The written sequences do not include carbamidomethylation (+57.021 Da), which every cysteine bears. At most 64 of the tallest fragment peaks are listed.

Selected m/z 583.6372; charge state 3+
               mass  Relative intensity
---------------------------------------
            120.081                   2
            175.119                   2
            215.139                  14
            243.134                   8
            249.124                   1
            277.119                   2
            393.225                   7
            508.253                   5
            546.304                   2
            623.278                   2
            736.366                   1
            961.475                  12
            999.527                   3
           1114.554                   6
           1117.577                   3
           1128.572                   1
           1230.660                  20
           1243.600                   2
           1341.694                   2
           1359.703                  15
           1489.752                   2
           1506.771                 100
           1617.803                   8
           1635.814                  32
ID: LEFELRPGALDDFAR (secure)
Modifications: none
Theoretical neutral mass: 1747.8893 Da
Precursor mass error: +0.2 ppm
Intensity explained: 95%
Backbone bonds with an ion: 11 of 14
Organism: Trichoplusia ni
Measured neutral mass: 1747.890 Da
Peak annotations: {"y1": 175.12, "y3": 393.23, "y4": 508.25, "y5": 623.28, "y6": 736.37, "y9": 961.48, "y10": 1117.58, "y11": 1230.66, "y12": 1359.70, "y13": 1506.77, "y14": 1635.81, "b2": 243.13, "y12-H2O": 1341.69, "y13-NH3": 1489.75, "y14-H2O": 1617.80, "a2": 215.14, "internal EF-CO": 249.12, "internal EF": 277.12, "internal FELR": 546.30, "imm. F": 120.08}

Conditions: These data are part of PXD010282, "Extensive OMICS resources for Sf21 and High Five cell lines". The study covers Spodoptera frugiperda and Trichoplusia ni. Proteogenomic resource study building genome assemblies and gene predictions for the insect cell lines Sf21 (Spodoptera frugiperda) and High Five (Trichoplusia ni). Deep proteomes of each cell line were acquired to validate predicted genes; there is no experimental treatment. Recorded for this sample: strain: High Five; material: cells; extract: tryptic peptides, high pH reversed-phase prefractionated; method: MaxQuant Andromeda peak list, HCD FTMS. Protease used: trypsin. Peaks come from MaxQuant's processed lists, in which most multiply charged fragments are given as 1+.